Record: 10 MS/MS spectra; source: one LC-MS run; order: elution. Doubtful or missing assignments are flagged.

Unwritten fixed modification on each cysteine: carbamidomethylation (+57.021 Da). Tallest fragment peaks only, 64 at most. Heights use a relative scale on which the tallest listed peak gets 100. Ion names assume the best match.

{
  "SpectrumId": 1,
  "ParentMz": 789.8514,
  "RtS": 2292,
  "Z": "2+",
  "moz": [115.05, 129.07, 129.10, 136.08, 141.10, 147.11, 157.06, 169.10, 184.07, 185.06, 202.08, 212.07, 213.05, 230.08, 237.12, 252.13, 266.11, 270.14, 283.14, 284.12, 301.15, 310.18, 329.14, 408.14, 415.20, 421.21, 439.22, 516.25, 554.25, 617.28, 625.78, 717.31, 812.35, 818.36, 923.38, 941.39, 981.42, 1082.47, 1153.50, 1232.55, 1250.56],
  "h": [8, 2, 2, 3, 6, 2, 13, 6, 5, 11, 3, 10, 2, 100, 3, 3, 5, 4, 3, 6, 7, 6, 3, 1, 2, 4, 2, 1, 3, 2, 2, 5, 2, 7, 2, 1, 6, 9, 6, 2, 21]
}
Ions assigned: 147.11 [y1 +K], 310.18 [y2 +Y], 439.22 [y3 +E], 554.25 [y4 +D], 717.31 [y5 +Y], 818.36 [y6 +T], 981.42 [y7 +Y], 1082.47 [y8 +T], 1153.50 [y9 +A], 1250.56 [y10 +P], 625.78 [y10^2], 230.08 [b2 +NN[Deamidated]], 329.14 [b3 +V], 129.10 [y1-18], 421.21 [y3-18], 1232.55 [y10-18], 212.07 [b2-18], 213.05 [b2-17], 202.08 [a2], 301.15 [a3], 141.10 [internal PA-28], 169.10 [internal PA], 252.13 [internal PAT-18], 270.14 [internal PAT], 408.14 [internal YDE], 136.08 [immonium Y]
Best candidate: NN[Deamidated]VPATYTYDEYK, probability 80%; N[Deamidated]NVPATYTYDEYK, probability 20%

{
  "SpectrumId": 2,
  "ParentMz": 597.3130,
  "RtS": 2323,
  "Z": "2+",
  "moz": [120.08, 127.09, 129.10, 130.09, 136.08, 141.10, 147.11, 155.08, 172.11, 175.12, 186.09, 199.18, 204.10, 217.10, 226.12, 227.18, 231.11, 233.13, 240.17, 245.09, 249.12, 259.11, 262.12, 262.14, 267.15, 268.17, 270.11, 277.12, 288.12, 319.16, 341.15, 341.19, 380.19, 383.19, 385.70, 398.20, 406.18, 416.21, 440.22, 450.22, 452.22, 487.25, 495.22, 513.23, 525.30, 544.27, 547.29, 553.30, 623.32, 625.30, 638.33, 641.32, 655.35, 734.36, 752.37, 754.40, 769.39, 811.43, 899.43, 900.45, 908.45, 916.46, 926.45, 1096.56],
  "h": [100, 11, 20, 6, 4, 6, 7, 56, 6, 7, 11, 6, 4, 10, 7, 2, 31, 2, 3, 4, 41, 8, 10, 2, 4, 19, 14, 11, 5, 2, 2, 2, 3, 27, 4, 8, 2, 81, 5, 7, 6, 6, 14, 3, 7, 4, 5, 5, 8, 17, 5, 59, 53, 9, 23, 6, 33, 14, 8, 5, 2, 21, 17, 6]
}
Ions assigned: 147.11 [y1 +K], 262.14 [y2 +D], 319.16 [y3 +G], 416.21 [y4 +P], 487.25 [y5 +A], 544.27 [y6 +G], 641.32 [y7 +P], 754.40 [y8 +L], 811.43 [y9 +G], 926.45 [y10 +D], 1096.56 [y12 +GL], 155.08 [b2 +PG], 268.17 [b3 +L], 383.19 [b4 +D], 440.22 [b5 +G], 553.30 [b6 +L], 129.10 [y1-18], 130.09 [y1-17], 398.20 [y4-18], 623.32 [y7-18], 908.45 [y10-18], 127.09 [a2], 240.17 [a3], 525.30 [a6], 226.12 [internal PGA], 270.11 [internal PGD], 341.15 [internal APGD], 380.19 [internal PGAPG], 495.22 [internal PGAPGD]
Best candidate: PGLDGLPGAPGDK, probability 99%
Mods: none
Explained intensity: 47%

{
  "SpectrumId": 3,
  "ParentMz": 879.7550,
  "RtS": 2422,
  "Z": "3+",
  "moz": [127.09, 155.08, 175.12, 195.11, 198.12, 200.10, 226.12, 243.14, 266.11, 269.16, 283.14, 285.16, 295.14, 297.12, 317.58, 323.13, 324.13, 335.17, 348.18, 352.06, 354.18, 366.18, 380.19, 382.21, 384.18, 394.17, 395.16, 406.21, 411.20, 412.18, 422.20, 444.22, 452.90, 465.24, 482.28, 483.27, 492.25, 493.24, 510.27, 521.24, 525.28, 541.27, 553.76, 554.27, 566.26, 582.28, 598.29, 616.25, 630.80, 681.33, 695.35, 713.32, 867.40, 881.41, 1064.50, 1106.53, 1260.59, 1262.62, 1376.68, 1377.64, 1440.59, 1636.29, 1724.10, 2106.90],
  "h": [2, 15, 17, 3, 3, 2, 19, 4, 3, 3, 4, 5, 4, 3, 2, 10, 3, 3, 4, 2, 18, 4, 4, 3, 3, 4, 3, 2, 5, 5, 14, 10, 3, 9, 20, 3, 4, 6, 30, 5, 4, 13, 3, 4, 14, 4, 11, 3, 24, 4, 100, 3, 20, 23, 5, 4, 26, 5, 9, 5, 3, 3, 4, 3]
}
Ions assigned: 175.12 [y1 +R], 444.22 [y4 +PGD], 541.27 [y5 +P], 598.29 [y6 +G], 695.35 [y7 +P], 348.18 [y7^2], 881.41 [y9 +GE], 1106.53 [y11 +PQ], 553.76 [y11^2], 582.28 [y12^2 +G], 1260.59 [y13 +P], 630.80 [y13^2], 155.08 [b2 +PG], 226.12 [b3 +A], 354.18 [b4 +Q], 411.20 [b5 +G], 510.27 [b6 +V], 394.17 [b5-17], 492.25 [b6-18], 493.24 [b6-17], 127.09 [a2], 198.12 [a3], 195.11 [internal PP], 200.10 [internal AQ], 283.14 [internal GPQ], 285.16 [internal QGV], 380.19 [internal PGPQ], 382.21 [internal QGVP], 406.21 [internal PGPPG], 412.18 [internal QGEP], 521.24 [internal PGPPGD], 566.26 [internal PGPQGE], 554.27 [y11^2 iso1]
Best candidate: PGAQGVPGPPGFQGEPGPQGEPGPPGDR via the M+1 peak, probability 85%; something else, probability 15%
Mods: none
Explained intensity: 70%

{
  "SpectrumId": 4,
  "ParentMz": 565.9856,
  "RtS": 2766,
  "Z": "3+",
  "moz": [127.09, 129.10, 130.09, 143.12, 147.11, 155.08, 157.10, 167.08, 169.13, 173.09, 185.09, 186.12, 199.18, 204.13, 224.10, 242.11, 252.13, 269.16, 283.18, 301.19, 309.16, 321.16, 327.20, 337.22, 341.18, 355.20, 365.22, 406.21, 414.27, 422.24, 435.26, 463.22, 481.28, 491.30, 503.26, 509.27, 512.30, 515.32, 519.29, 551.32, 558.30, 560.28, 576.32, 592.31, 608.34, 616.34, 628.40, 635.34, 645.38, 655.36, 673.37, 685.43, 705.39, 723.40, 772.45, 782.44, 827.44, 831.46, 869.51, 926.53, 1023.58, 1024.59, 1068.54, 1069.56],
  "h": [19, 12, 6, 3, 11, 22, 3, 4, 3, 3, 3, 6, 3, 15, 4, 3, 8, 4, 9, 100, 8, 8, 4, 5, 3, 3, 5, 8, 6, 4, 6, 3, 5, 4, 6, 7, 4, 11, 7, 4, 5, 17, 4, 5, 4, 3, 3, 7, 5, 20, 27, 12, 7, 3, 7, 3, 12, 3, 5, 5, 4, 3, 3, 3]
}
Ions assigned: 147.11 [y1 +K], 204.13 [y2 +G], 301.19 [y3 +P], 414.27 [y4 +I], 515.32 [y5 +T], 628.40 [y6 +I], 685.43 [y7 +G], 772.45 [y8 +S], 869.51 [y9 +P], 435.26 [y9^2], 926.53 [y10 +G], 1023.58 [y11 +P], 512.30 [y11^2], 155.08 [b2 +GP], 252.13 [b3 +P], 309.16 [b4 +G], 406.21 [b5 +P], 503.26 [b6 +P], 560.28 [b7 +G], 673.37 [b8 +L], 827.44 [b10 +PG], 1068.54 [b13 +PSG], 129.10 [y1-18], 130.09 [y1-17], 186.12 [y2-18], 283.18 [y3-18], 655.36 [b8-18], 127.09 [a2], 645.38 [a8], 157.10 [internal PS-28], 167.08 [internal PS-18], 185.09 [internal PS], 224.10 [internal GPS-18], 242.11 [internal GPS], 355.20 [internal PSGI], 365.22 [internal PPGL], 422.24 [internal PGLPG], 509.27 [internal PGPSGI], 519.29 [internal PGPPGL]
Best candidate: GPPGPPGLPGPSGITIPGK, probability 98%
Mods: none
Explained intensity: 81%

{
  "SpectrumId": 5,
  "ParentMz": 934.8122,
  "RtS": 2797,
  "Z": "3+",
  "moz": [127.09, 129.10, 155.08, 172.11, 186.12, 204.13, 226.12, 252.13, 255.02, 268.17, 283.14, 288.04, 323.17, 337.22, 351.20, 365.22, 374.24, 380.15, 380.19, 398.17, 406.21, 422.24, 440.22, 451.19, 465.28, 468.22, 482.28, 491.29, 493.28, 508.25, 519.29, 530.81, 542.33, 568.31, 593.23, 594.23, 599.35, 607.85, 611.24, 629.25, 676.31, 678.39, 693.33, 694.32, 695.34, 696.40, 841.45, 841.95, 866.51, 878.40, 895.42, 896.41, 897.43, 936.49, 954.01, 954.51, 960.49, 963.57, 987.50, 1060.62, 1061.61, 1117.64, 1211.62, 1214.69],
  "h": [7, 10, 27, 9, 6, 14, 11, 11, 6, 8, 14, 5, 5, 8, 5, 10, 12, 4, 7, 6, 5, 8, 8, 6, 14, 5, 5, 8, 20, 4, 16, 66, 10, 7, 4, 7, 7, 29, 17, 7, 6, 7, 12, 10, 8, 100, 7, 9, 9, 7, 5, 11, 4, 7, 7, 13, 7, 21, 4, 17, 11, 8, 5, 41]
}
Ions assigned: 204.13 [y2 +GK], 374.24 [y4 +GL], 542.33 [y6 +PA], 599.35 [y7 +G], 696.40 [y8 +P], 866.51 [y10 +GL], 963.57 [y11 +P], 482.28 [y11^2], 1060.62 [y12 +P], 530.81 [y12^2], 1117.64 [y13 +G], 1214.69 [y14 +P], 607.85 [y14^2], 841.45 [y20^2], 954.01 [y23^2 +PGA], 629.25 [b7], 896.41 [b10 +PGL], 129.10 [y1-18], 186.12 [y2-18], 611.24 [b7-18], 878.40 [b10-18], 127.09 [internal PG-28], 155.08 [internal PG], 226.12 [internal QP], 252.13 [internal PGP], 268.17 [internal PGL], 283.14 [internal GQP], 323.17 [internal PGAP], 365.22 [internal PGLP], 380.19 [internal PGAPG], 406.21 [internal PGPPG], 468.22 [internal PGQGGA], 493.28 [internal PGLPGA], 508.25 [internal PGAPGQ], 519.29 [internal PGPPGL], 841.95 [y20^2 iso1], 954.51 [y23^2 iso1]
Best candidate: GDN[Deamidated]GVGQPGLPGAPGQGGAPGPPGLPGPAGLGK, probability 75%; GDNGVGQ[Deamidated]PGLPGAPGQGGAPGPPGLPGPAGLGK, probability 10%

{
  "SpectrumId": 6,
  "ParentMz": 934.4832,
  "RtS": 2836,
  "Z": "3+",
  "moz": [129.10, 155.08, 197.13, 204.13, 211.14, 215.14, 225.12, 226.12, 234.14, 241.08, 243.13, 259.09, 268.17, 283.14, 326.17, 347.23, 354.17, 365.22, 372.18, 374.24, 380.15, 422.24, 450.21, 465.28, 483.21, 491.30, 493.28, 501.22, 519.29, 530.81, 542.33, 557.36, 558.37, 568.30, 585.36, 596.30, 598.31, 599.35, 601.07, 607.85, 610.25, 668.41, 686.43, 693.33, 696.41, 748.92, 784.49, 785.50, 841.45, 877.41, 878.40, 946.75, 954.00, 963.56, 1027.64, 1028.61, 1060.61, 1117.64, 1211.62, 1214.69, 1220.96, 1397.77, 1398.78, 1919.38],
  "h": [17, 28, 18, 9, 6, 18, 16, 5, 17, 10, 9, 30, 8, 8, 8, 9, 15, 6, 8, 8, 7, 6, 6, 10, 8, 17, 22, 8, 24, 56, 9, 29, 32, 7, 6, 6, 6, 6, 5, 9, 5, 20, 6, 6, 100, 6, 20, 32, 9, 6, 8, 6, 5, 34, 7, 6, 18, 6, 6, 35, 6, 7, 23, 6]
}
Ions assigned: 204.13 [y2 +GK], 374.24 [y4 +GL], 542.33 [y6 +PA], 599.35 [y7 +G], 696.41 [y8 +P], 963.56 [y11 +PGL], 1060.61 [y12 +P], 530.81 [y12^2], 1117.64 [y13 +G], 1214.69 [y14 +P], 607.85 [y14^2], 841.45 [y20^2], 954.00 [y23^2 +PGA], 129.10 [y1-18], 610.25 [b7-18], 877.41 [b10-18], 878.40 [b10-17], 226.12 [internal PGA], 268.17 [internal PGL], 283.14 [internal GQP], 365.22 [internal PGLP], 422.24 [internal PGLPG], 493.28 [internal PGLPGA], 519.29 [internal PGPPGL]
Best candidate: GDNGVGQPGLPGAPGQGGAPGPPGLPGPAGLGK, probability 90%
Mods: none
Explained intensity: 46%

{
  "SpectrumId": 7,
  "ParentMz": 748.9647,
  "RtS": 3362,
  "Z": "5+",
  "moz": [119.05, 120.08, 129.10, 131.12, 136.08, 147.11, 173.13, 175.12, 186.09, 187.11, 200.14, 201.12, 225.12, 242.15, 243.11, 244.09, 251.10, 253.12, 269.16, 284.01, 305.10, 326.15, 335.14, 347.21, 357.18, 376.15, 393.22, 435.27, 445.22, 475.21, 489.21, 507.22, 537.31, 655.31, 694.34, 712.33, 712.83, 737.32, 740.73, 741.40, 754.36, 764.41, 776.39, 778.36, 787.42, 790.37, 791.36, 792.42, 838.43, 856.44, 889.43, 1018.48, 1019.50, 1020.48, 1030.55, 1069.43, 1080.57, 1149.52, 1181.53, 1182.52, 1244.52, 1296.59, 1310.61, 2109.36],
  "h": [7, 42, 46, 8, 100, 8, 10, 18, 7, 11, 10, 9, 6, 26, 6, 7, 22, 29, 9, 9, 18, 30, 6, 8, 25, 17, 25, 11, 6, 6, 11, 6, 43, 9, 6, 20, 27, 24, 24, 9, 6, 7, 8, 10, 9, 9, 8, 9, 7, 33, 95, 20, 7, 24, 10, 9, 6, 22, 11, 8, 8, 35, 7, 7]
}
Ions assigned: 175.12 [y1 +R], 393.22 [y3 +FA], 655.31 [y5 +FD], 889.43 [y7 +PH], 445.22 [y7^2], 1018.48 [y8 +E], 1181.53 [y9 +Y], 712.33 [y12^2 +GGQ], 790.37 [y14^2 +GV], 242.15 [b2 +IQ], 357.18 [b3 +D], 741.40 [b7], 856.44 [b8 +D], 225.12 [b2-17], 838.43 [b8-18], 186.09 [internal AN], 187.11 [internal VS], 243.11 [internal GGQ], 244.09 [internal QD], 335.14 [internal NYG], 120.08 [immonium F], 136.08 [immonium Y], 712.83 [y12^2 iso1]
Best candidate: IQDLTGLDVSTAEELQVANYGVGGQYEPHFDFAR via the M+1 peak, probability 90%
Mods: none
Explained intensity: 48%

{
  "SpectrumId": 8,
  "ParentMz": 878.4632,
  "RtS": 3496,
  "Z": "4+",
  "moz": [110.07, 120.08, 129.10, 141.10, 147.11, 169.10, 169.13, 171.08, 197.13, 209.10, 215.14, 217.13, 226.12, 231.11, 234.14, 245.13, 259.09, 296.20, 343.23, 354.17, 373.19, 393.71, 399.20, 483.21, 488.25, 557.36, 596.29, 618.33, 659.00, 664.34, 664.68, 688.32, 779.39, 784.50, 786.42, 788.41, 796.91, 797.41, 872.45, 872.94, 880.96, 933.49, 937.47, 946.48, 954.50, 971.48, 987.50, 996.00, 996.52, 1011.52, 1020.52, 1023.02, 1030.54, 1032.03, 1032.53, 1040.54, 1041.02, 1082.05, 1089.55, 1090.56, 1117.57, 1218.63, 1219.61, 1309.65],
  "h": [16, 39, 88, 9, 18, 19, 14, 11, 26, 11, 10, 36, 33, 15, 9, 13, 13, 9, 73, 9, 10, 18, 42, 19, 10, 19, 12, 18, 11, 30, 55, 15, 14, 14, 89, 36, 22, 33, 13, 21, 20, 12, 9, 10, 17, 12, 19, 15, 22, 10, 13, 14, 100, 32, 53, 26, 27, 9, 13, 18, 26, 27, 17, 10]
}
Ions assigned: 147.11 [y1 +K], 343.23 [y3 +PV], 618.33 [y6 +SGM], 786.42 [y8 +PA], 393.71 [y8^2], 933.49 [y9 +F], 1030.54 [y10 +P], 1117.57 [y11 +S], 1218.63 [y12 +T], 797.41 [b16^2], 1041.02 [b21^2], 1090.56 [b22^2 +V], 129.10 [y1-18], 788.41 [b16-18^2], 872.45 [b18-18^2], 872.94 [b18-17^2], 946.48 [b19-17^2], 1032.03 [b21-18^2], 1082.05 [b22-17^2], 141.10 [internal PA-28], 169.10 [internal PA], 169.13 [internal PV-28], 197.13 [internal PV], 209.10 [internal AH], 215.14 [internal LT], 217.13 [internal PF-28], 226.12 [internal PQ], 245.13 [internal PF], 373.19 [internal PQF], 488.25 [internal PAFTA], 110.07 [immonium H], 120.08 [immonium F], 1032.53 [b21-18^2 iso1]
Best candidate: [Acetyl]-GGKPQFGLGELSAHATPAFTAVLTSPFPASGMPVK, probability 85%; something else, probability 15%
Mods: acetylation on the N-terminus
Explained intensity: 64%

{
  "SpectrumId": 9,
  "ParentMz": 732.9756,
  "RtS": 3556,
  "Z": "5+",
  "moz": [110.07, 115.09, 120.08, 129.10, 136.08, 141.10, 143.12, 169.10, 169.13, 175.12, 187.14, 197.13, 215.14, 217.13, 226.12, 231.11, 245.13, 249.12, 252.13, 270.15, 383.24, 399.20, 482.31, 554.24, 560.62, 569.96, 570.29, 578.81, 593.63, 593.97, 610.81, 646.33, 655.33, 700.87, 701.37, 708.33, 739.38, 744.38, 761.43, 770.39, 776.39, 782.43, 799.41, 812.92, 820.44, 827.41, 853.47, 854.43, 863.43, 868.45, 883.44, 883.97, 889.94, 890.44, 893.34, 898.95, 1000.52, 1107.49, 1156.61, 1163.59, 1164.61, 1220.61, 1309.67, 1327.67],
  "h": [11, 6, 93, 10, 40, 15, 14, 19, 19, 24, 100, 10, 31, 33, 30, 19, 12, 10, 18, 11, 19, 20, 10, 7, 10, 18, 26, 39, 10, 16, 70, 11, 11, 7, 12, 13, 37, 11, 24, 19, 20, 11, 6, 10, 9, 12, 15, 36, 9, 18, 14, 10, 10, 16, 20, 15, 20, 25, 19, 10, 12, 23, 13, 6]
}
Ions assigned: 175.12 [y1 +R], 761.43 [y6], 1220.61 [y11], 610.81 [y11^2], 776.39 [y14^2 +SPF], 883.44 [y16^2 +LT], 226.12 [b2 +PQ], 1000.52 [b10], 1309.67 [b13 +HAT], 655.33 [b13^2], 739.38 [b15^2 +PA], 812.92 [b16^2 +F], 863.43 [b17^2 +T], 898.95 [b18^2 +A], 890.44 [y7-18], 1156.61 [y11-64], 578.81 [y11-64^2], 646.33 [b13-18^2], 854.43 [b17-18^2], 889.94 [b18-18^2], 252.13 [internal ATP-18], 270.15 [internal ATP], 110.07 [immonium H], 120.08 [immonium F]
Best candidate: PQFGLGELSAHATPAFTAVLTSPFPASGM[Oxidation]PVKFDR, probability 90%
Mods: oxidation on M29
Explained intensity: 46%

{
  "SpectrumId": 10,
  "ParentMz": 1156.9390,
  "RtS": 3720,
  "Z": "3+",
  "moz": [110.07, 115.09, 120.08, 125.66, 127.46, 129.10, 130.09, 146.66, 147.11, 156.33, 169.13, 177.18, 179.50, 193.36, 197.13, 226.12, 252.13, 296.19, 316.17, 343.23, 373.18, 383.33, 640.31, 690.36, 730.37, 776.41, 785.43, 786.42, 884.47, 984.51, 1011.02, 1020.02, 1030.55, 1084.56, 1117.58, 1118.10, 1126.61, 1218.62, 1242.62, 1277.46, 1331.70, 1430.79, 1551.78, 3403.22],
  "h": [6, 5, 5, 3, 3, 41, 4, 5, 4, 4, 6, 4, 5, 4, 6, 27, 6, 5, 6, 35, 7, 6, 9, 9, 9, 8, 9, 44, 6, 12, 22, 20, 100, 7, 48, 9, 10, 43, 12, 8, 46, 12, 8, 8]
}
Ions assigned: 147.11 [y1 +K], 343.23 [y3 +PV], 786.42 [y8], 1030.55 [y10 +PF], 1117.58 [y11 +S], 1218.62 [y12 +T], 1331.70 [y13 +L], 1430.79 [y14 +V], 785.43 [b8], 1084.56 [b11 +GEL], 690.36 [b14^2 +SAH], 1551.78 [b16 +AT], 776.41 [b16^2], 984.51 [b20^2], 1020.02 [b21^2 +A], 129.10 [y1-18], 130.09 [y1-17], 226.12 [b3-17], 1011.02 [b21-18^2], 169.13 [internal PV-28], 197.13 [internal PV], 316.17 [internal PAF], 373.18 [internal PQF], 110.07 [immonium H], 120.08 [immonium F]
Best candidate: GGKPQFGLGELSAHATPAFTAVLTSPFPASGMPVK, probability 90%
Mods: none
Explained intensity: 82%

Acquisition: Taxonomy: Homo sapiens. Peptides were generated by digestion with trypsin. Method used for fragmentation: HCD.